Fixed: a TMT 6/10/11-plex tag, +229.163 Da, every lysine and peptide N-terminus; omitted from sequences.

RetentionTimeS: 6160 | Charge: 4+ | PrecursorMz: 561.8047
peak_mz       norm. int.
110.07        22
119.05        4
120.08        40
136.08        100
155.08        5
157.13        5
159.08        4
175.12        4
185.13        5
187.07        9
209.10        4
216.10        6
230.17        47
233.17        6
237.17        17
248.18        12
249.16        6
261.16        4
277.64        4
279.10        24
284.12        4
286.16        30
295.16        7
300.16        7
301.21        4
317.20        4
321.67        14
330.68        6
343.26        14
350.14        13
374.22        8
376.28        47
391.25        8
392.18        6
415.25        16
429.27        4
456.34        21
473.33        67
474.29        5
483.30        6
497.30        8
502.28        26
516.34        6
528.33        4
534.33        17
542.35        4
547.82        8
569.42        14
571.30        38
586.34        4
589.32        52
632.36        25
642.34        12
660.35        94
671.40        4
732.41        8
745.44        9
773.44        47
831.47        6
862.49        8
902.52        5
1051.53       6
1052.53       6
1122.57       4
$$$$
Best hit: SGQSALYDALFSSQSPK
Certainty: firm
Alternative assignments: -
Formula: C94[13C]8H160N22[15N]2O32
Monoisotopic mass: 2243.1840 Da
Share of listed intensity explained: 73%
Cleavages seen: 11 of 16
Observed mass: 2243.190 Da
Order not shown by the fragments: Y7-D8, L10-F11, S12-S15
Fragment assignments: immonium F 120.08, immonium Y 136.08, AL-CO internal 157.13, SA internal 159.08, AL internal 185.13, DA internal 187.07, QS internal 216.10, tag ion 230.17, LF-CO internal 233.17, y2++ 237.17, LF internal 261.16, YD internal 279.10, DAL internal 300.16, b1 317.20, YDA internal 350.14, b2 374.22, y1 376.28, LYD internal 392.18, y2 473.33, a3 474.29, b3 502.28, y3-H2O 542.35, b4-H2O 571.30, b4 589.32, a5 632.36, b5-H2O 642.34, b5 660.35, y4-NH3 671.40, a6 745.44, b6 773.44, y6 862.49, b8 1051.53, b8 13C 1052.53, b9 1122.57

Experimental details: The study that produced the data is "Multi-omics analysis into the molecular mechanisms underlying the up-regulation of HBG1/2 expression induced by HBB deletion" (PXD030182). The sample originates from Homo sapiens. Sample conditions: strain: HUDEP2; material: cells; mixed conditions: wild type and HBB knockout. The proteins had been digested by trypsin. Instrument = LTQ Orbitrap; fragmentation = HCD.